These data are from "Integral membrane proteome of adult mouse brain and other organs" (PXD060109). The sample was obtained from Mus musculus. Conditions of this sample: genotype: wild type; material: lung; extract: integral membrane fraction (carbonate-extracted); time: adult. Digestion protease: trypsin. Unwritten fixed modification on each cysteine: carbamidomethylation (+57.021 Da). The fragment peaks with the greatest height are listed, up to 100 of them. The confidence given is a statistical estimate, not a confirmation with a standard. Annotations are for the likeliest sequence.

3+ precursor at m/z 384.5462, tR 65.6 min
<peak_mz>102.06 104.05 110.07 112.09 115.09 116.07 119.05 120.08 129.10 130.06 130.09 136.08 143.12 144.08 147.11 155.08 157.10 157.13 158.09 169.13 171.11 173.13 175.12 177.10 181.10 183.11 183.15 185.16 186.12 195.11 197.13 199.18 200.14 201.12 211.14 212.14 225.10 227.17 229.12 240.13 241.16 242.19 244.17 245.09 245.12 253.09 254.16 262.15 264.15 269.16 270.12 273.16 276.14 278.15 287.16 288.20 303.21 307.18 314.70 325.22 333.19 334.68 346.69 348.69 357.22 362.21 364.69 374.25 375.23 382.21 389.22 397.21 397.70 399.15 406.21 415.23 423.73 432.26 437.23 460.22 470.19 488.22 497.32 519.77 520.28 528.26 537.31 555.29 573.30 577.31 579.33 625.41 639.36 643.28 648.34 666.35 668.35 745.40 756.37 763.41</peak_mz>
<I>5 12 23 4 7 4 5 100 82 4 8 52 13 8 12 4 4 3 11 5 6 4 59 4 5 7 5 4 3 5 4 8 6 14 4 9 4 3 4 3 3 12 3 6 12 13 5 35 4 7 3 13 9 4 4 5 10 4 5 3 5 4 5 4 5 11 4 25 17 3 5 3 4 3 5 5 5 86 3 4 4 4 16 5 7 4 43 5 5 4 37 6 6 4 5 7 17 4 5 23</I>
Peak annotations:
175.12 → y1
262.15 → y2
375.23 → y3
432.26 → y4
579.33 → y5
666.35 → y6
763.41 → y7
382.21 → y7++
519.77 → y9++
242.19 → b2
389.22 → b3
195.11 → b3++
573.30 → b5
287.16 → b5++
158.09 → y1-NH3
245.12 → y2-NH3
357.22 → y3-H2O
415.23 → y4-NH3
648.34 → y6-H2O
745.40 → y7-H2O
325.22 → b3-CH4SO
555.29 → b5-H2O
278.15 → b5-H2O++
437.23 → b8-NH3++
143.12 → int GL-CO
171.11 → int GL
173.13 → int LS-CO
183.11 → int LS-H2O
201.12 → int LS
245.09 → int M(+15.99)P
276.14 → int KM(+15.99)
460.22 → int KM(+15.99)PS
104.05 → imm(M)
112.09 → imm(R-NH3)
120.08 → imm(F)
Suggested sequence: LKM(+15.99)PSFGLSR (confidence 0.99)
PTMs: oxidation on M3
Elemental formula: C51H86N14O14S
Monoisotopic mass: 1150.6169 Da
Precursor error: -0.1 ppm
Share of listed intensity explained: 49%
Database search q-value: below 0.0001
Organism: Mus musculus
Observed mass: 1150.617 Da
Probable second peptide in the scan: LDHKFDLMYAKR, 4+, precursor 384.96. Ions: b2 229.12, y2 303.21, y3 374.25, y4 537.31, y5 668.35, b6 756.37